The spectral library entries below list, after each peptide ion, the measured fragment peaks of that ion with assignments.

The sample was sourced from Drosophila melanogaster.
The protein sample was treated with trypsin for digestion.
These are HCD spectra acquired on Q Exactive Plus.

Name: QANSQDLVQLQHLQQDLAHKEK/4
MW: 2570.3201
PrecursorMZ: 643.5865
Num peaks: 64
177.10 26
183.08 21 b2-17
200.10 16 b2
201.12 24 internal-DL-28
205.10 27
229.12 17 internal-DL
242.15 18 internal-QL
297.12 24 b3-17
333.16 38
347.23 13
353.18 22
384.15 19 b4-17
404.25 15 y3
531.78 30
541.31 16 y4
561.30 13
566.97 30
572.64 16 y14^3
581.30 21
605.67 33 y15^3
612.35 23 y5
626.25 49 b6-18
627.24 15 b6-17
633.85 12
634.35 14
634.83 31
635.08 19
639.09 45 parent-18^4
639.34 64 parent-17^4
673.86 33 y11^2
681.71 25 y17^3
702.43 12
710.37 15
711.37 17
728.89 15 y12-18^2
729.38 23 b13-18^2
737.89 26 y12^2
739.34 38 b7-18
776.39 40
777.40 44
780.40 13
781.40 19
785.92 13 y13-17^2
794.43 62 y13^2
837.42 33
838.42 90
839.43 100
841.45 14
849.46 27 y14-18^2
849.95 79 y14-17^2
858.46 93 y14^2
906.91 13
908.00 69 y15^2
920.40 18
921.40 29
927.52 12
945.50 13
951.51 43
952.51 65
964.54 13 y16^2
1022.05 40 y17^2
1049.45 34
1050.45 52
1051.45 62
Confidence: 99%

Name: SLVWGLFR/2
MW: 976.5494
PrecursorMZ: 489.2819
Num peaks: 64
70.07 6
72.08 44 immonium V
72.08 1
75.37 5
84.04 3
84.08 2
86.10 32 immonium L/I
86.38 3
87.06 4
97.17 8
101.06 1
110.07 2
120.08 7 immonium F
127.09 8
128.11 7
129.10 2
130.09 2
132.08 1
142.11 1
147.11 1
159.09 14 immonium W
173.13 100 a2
175.12 7 y1
185.16 2 internal-LV-28
187.09 4
201.11 2
201.12 86 b2
201.13 2
213.16 1 internal-LV
215.14 2
217.08 1
224.20 2
243.13 1
244.11 1 internal-WG
244.17 7
255.17 5
258.16 7 internal-VW-28
262.15 1
275.18 4
286.16 7 internal-VW
300.19 13 b3
303.17 3
305.16 3 y2-17
322.19 3 y2
331.18 5 y5-17^2
339.69 3 y5^2
357.19 2 internal-WGL
389.22 4 y6^2
405.18 1
435.27 3 y3
441.25 1
462.23 2
485.13 2
486.27 1 b4
492.29 52 y4
575.32 4
644.32 1
661.35 2 y5-17
674.38 4
678.31 2
678.37 94 y5
724.48 1
744.30 2
777.44 50 y6
Confidence: 99%

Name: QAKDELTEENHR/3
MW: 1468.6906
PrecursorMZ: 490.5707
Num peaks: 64
102.06 19 immonium E
110.07 50 immonium H
112.09 5 immonium R-17
129.10 24
147.11 7
154.10 6
156.59 4 y2^2
172.11 5 a2
173.09 4
175.12 24 y1
197.13 4
207.09 5
213.61 4 y3^2
231.10 6 internal-TE
252.11 10 internal-NH
278.14 10 y4^2
311.17 6 b3-17
311.66 4
312.18 9 y2
320.18 15
329.18 7
333.65 6 y5-18^2
334.17 5 b6-18^2
342.66 11 y5^2
375.69 4
384.18 4 y6-18^2
385.19 6 b7-17^2
393.18 23 y6^2
419.00 4
420.00 10
420.70 19
420.99 7
425.21 6 b4-18
426.20 4 b4-17
426.22 19 y3
441.21 4 y7-17^2
449.72 5 y7^2
454.54 5
461.21 8
466.22 9
471.26 5
472.89 4
473.22 4
473.72 4
474.22 8
475.87 6
478.56 17
478.89 35
484.57 70 parent-18^3
484.90 100 parent-17^3
555.27 31 y4
571.76 6 y9^2
572.27 7 b5
635.80 4 y10^2
636.31 5 y10^2 M+1
639.29 4 b11-18^2
640.33 4
666.30 7 y5-18
667.34 5 b6-18
668.33 10 b6-17
671.32 6 y11^2
684.31 41 y5
744.60 4
785.35 29 y6
Confidence: 99%

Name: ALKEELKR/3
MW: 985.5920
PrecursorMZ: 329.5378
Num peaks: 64
70.07 9
72.08 8
74.06 3
84.05 4 immonium E-18
84.08 36 immonium K-17
86.10 89 immonium L/I
87.06 2
97.17 2
98.98 100
101.11 2 immonium K
102.06 3 immonium E
110.07 2
112.09 3 immonium R-17
117.00 7
120.08 4
128.11 6
129.10 58
130.09 2
136.08 5
147.11 4
157.13 2
157.13 56 a2
158.09 3 y1-17
174.99 53
175.12 27 y1
176.99 28
185.13 7 b2
199.18 9
201.11 3
208.65 26 y3^2
223.06 4
223.11 17
240.13 3 internal-KE-18
241.12 2
242.19 4 internal-LK
251.00 7
253.00 12
258.15 2 internal-KE
264.17 6 y4-18^2
268.99 2
272.17 2
287.67 2
303.21 10 y2
305.86 14 y7^3
312.03 3
323.54 2 parent-18^3
337.70 4 y5^2
345.22 2
392.74 3 y6-18^2
393.23 25 y6-17^2
401.21 2
401.74 79 y6^2
409.22 12
416.30 6 y3
432.22 9
442.27 3 b4
449.28 3 y7-18^2
458.29 36 y7^2
545.30 4
545.34 10 y4
571.31 4 b5
628.37 2
656.37 3 y5-18
674.38 28 y5
Confidence: 99%